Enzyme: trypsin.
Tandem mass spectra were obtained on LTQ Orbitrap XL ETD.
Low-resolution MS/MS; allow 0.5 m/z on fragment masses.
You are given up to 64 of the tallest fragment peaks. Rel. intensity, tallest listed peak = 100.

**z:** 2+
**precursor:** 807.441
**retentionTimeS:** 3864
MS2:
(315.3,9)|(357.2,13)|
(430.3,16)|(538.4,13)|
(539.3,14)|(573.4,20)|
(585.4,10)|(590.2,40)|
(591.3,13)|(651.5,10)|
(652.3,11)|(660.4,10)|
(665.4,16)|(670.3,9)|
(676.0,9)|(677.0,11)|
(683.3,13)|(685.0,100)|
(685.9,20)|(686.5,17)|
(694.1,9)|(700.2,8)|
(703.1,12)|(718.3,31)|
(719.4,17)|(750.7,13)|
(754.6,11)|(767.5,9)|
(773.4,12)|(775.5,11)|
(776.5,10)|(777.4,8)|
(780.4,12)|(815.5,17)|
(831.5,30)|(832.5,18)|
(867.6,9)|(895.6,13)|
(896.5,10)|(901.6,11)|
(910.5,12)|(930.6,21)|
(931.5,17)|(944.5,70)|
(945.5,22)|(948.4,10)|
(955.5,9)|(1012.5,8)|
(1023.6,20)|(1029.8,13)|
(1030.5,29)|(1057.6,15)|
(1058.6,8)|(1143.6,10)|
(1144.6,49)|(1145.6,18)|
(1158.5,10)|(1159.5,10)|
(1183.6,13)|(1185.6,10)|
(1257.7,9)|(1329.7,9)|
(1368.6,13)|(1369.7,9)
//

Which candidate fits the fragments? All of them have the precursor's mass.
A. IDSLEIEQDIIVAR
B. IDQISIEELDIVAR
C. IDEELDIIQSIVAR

B
Matched b and y ion counts: 4 for A, 11 for B and 2 for C.

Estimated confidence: 0.99
Fragment ions: {"y5": 573.4, "y6": 686.5, "y7": 815.5, "y8": 944.5, "y9": 1057.6, "y10": 1144.6, "y11": 1257.7, "b3": 357.2, "b6": 670.3, "b12": 1368.6, "b5-H2O": 539.3, "b6-H2O": 652.3, "b9-H2O": 1023.6, "y8 13C": 945.5, "y9 13C": 1058.6, "y10 13C": 1145.6, "b12 13C": 1369.7}